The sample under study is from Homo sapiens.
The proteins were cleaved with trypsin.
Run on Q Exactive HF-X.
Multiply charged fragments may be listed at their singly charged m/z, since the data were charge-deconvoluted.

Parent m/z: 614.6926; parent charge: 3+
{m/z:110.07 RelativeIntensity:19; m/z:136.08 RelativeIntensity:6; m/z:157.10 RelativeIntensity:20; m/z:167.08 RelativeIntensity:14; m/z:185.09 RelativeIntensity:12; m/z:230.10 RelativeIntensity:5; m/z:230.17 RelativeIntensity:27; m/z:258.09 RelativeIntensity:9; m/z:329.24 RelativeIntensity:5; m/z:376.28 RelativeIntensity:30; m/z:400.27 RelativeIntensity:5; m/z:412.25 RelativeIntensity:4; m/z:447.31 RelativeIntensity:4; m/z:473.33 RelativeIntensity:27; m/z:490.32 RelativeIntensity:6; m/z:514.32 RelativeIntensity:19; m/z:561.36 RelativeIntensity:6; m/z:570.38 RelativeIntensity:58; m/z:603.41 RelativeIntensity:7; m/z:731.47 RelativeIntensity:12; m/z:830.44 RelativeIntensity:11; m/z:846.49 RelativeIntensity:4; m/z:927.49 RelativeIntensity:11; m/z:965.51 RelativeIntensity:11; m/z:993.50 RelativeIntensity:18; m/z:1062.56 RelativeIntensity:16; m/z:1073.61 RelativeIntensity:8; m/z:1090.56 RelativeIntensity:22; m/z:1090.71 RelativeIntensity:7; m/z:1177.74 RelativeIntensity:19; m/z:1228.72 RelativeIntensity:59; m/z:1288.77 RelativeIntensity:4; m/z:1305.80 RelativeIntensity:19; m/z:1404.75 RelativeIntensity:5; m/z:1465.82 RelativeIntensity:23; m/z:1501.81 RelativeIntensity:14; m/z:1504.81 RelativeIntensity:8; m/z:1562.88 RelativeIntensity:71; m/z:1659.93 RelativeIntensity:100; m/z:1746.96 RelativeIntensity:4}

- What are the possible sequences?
  #1 (+229.16)-FLLQHQADVNAK(+229.16): firm

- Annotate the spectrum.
  m/z 110.07: imm. H
m/z 230.17: tag ion
m/z 376.28: y1
m/z 447.31: y2
m/z 490.32: b2
m/z 561.36: y3
m/z 603.41: b3
m/z 731.47: b4
m/z 846.49: y6